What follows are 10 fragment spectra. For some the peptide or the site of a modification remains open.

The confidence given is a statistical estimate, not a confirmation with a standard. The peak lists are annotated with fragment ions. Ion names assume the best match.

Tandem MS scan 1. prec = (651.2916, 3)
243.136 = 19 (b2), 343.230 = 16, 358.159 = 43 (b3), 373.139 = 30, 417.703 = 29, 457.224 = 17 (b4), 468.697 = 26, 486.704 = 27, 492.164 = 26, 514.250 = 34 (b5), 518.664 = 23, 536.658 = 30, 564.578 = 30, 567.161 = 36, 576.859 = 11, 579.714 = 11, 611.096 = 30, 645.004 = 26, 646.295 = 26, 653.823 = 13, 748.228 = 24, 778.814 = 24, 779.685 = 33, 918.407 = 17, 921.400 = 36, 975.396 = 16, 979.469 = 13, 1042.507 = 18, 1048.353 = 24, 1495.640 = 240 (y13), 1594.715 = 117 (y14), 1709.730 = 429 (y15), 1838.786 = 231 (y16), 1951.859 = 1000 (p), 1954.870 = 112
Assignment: IEDVGSDEEDDSGKDK(hib)K, probability 25%; or IEDVGSDEEDDSGK(hib)DKK, probability 15%
These differ only in where the modification sits.

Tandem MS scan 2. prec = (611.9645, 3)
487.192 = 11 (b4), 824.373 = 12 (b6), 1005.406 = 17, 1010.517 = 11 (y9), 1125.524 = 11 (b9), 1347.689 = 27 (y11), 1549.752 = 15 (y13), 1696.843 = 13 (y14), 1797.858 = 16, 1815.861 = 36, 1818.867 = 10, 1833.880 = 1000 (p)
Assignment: HFSDK(lac)HSTLVNDAYK, probability 40%

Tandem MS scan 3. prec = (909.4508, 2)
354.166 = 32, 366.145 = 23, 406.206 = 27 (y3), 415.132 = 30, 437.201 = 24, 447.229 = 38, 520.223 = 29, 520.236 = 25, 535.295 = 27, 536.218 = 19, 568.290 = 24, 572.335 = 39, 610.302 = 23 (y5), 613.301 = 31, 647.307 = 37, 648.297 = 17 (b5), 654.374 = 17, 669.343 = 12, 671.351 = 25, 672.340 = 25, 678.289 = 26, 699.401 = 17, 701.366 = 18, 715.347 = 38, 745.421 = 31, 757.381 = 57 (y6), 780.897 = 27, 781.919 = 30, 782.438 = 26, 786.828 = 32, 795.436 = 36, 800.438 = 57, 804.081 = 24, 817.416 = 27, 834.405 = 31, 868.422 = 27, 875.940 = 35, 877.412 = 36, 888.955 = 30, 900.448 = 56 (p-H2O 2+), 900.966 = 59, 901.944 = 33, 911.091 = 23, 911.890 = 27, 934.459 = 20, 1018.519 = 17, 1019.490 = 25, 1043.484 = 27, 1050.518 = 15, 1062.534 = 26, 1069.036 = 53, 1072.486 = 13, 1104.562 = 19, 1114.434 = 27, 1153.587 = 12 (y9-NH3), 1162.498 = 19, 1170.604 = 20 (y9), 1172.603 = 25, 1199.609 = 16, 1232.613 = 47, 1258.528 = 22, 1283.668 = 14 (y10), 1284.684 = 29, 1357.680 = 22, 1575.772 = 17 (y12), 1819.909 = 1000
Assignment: NQEYIAK(hib)QFGFMQK, probability 35%

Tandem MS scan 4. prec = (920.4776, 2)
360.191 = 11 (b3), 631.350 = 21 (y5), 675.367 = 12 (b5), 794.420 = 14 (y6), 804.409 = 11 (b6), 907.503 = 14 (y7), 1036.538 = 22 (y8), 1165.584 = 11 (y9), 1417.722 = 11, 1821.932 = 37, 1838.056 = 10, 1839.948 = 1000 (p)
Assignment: PYVTK(hib)EELYQNLTR, probability 40%

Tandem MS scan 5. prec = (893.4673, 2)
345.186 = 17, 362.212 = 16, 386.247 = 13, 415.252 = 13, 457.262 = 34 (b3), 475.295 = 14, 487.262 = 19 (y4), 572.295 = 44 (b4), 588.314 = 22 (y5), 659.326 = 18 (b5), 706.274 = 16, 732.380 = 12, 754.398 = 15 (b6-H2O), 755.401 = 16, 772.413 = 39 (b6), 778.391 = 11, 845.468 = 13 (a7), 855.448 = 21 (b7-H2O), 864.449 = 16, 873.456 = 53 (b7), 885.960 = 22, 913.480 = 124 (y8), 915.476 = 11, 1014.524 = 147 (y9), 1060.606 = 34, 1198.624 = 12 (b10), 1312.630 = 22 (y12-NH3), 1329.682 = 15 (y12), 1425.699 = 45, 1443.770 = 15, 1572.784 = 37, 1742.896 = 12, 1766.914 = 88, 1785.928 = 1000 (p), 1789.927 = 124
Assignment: K(hib)ELDSITPDITPGWK, probability 90%
Molecular formula: C81H128N18O27
Theoretical neutral mass: 1784.9196 Da
Bond coverage: 7 of 14
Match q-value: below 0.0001

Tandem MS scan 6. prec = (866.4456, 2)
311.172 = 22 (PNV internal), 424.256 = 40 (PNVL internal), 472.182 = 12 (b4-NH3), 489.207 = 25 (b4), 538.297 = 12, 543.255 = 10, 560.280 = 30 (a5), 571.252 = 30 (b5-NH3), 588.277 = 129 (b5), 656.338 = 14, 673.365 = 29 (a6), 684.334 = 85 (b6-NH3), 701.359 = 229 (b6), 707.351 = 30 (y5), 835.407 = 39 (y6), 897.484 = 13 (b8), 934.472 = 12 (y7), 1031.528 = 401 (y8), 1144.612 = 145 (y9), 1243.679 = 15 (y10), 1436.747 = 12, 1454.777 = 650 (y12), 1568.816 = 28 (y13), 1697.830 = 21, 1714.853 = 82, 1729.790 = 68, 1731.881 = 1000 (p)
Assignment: YNPNVLPVQC(cam)TGK(hib)R, probability 85%
Molecular formula: C75H122N22O23S
Theoretical neutral mass: 1730.8774 Da
Bond coverage: 8 of 13
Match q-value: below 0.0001

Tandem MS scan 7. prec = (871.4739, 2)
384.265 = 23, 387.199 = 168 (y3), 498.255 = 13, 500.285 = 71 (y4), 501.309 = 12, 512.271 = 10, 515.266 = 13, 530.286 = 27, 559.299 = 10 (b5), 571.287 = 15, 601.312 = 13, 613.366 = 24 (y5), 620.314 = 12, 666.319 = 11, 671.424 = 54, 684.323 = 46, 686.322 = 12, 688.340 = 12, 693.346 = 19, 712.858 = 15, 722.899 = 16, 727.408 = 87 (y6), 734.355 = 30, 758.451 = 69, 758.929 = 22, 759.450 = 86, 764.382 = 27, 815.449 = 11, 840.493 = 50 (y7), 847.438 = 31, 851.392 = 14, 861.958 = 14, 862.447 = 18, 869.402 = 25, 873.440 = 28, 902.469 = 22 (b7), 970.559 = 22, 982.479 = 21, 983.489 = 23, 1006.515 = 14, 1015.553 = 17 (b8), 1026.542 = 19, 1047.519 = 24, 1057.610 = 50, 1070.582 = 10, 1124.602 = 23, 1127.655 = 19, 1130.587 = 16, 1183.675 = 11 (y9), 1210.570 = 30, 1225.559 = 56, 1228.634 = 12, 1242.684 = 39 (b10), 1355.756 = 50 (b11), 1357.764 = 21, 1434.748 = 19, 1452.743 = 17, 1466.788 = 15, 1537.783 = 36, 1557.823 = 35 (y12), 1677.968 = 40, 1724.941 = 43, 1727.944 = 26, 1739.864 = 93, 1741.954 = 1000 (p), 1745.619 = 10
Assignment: LANIM(ox)K(hib)EINLLPDR, probability 90%
Molecular formula: C76H132N20O24S
Theoretical neutral mass: 1740.9444 Da
Bond coverage: 7 of 13
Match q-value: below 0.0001

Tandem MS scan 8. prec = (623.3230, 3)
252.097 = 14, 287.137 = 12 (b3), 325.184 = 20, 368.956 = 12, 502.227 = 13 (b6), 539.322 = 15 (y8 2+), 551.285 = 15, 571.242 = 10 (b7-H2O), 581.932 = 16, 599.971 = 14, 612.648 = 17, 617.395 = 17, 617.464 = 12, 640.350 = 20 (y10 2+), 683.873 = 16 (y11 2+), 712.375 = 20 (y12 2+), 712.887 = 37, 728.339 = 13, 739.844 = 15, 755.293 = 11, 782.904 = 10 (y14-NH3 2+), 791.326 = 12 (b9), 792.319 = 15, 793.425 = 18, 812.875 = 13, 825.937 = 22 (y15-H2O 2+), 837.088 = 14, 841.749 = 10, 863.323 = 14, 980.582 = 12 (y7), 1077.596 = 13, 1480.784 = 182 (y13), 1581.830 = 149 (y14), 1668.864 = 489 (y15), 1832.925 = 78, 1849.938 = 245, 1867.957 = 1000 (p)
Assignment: AQSTGGSSDPVLHEK(hib)IR, probability 85%
Molecular formula: C78H130N24O29
Theoretical neutral mass: 1866.9436 Da
Bond coverage: 8 of 16
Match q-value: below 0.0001

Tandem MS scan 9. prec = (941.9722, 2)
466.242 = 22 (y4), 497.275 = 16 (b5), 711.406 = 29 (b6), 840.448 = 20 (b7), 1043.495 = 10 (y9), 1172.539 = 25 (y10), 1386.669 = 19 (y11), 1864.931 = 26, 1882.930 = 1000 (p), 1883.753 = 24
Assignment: GPQTLK(hib)ETSFNQAYGR, probability 40%

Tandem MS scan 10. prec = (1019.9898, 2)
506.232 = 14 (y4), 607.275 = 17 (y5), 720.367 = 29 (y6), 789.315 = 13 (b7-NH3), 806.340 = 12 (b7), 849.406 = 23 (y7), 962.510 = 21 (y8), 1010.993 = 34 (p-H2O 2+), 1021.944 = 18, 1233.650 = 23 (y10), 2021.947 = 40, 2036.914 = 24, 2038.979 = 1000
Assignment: LFDSNNDGK(hib)LELTEMAR, probability 40%

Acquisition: Organism of origin: Mus musculus. The digesting enzyme was trypsin. MS/MS acquired on timsTOF Pro. Charge deconvolution was applied to those fragments whose charge was readable.